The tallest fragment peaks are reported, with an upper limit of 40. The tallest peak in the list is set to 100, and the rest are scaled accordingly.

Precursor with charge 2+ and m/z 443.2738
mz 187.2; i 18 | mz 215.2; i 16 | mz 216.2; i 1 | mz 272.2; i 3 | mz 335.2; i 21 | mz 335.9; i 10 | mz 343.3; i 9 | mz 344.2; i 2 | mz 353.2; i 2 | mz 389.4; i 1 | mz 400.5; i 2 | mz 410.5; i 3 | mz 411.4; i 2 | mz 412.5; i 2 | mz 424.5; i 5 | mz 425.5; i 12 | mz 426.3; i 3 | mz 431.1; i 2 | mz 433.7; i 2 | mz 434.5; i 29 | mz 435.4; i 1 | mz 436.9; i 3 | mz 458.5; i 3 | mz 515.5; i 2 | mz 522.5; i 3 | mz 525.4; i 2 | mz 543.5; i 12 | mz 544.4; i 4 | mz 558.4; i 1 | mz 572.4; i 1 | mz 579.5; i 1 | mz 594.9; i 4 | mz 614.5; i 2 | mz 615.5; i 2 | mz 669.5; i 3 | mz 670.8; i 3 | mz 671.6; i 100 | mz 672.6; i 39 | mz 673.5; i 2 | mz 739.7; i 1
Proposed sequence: TLGAVTPVK
Reliability: secure, 99%
Modifications: none
Chemical formula: C40H72N10O12
Explained intensity: 70%
Backbone bonds with an ion: 2 of 8
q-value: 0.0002
Observed mass: 884.533 Da
Order taken from the database: T1-L2, A4-K9
Annotated peaks: 614.5 -> y6, 671.6 -> y7, 215.2 -> b2, 272.2 -> b3, 424.5 -> b5-H2O, 187.2 -> a2, 515.5 -> a6, 343.3 -> y3 or b4, 543.5 -> y5 or b6, 434.5 -> parent-H2O 2+, 672.6 -> y7 M+1

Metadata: The sample originates from Selaginella moellendorffii. Sample conditions: run type: fraction series; material: green tissue; extract: native protein extract, size exclusion chromatography; fraction: SEC fraction 03. The peptides result from digestion with trypsin. The mass spectrometer used for acquisition was Orbitrap Fusion Lumos. Low-resolution MS/MS; allow 0.5 m/z on fragment masses.